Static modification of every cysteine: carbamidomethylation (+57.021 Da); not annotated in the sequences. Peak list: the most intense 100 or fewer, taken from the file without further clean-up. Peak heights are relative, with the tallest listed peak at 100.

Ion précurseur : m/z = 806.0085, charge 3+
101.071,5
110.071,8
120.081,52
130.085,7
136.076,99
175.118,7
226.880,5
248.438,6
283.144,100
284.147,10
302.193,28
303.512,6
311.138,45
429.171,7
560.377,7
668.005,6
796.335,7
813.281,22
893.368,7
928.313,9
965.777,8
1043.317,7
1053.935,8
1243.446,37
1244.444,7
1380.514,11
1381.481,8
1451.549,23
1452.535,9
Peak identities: 175.118: y1+ +R, 813.281: y6+, 928.313: y7+ +D, 1043.317: y8+ +D, 1243.446: y10+ +SL, 1380.514: y11+ +H, 1451.549: y12+ +A, 311.138: b2+ +YF, 283.144: a2+, 429.171: internal GDQQ, 101.071: imm Q, 110.071: imm H, 120.081: imm F, 136.076: imm Y, 284.147: a2+ isotope, 1244.444: y10+ isotope
Potential peptides:
- YFIGDQQIAHSLDDASCCCR	0.90
Formula: C99H150N30O35S3 | Stretches of unproven order: Y1-F2, I3-I8, S11-L12, A15-C19

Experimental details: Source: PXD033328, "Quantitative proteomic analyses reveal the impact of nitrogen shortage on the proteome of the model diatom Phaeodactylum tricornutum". The sample analysed here came from Phaeodactylum tricornutum. Recorded for this sample: strain: Pt1 CCMP2561; material: cells; time: 7 days. Cleavage enzyme: trypsin. Fragmentation was carried out by HCD, with Q Exactive HF as the instrument.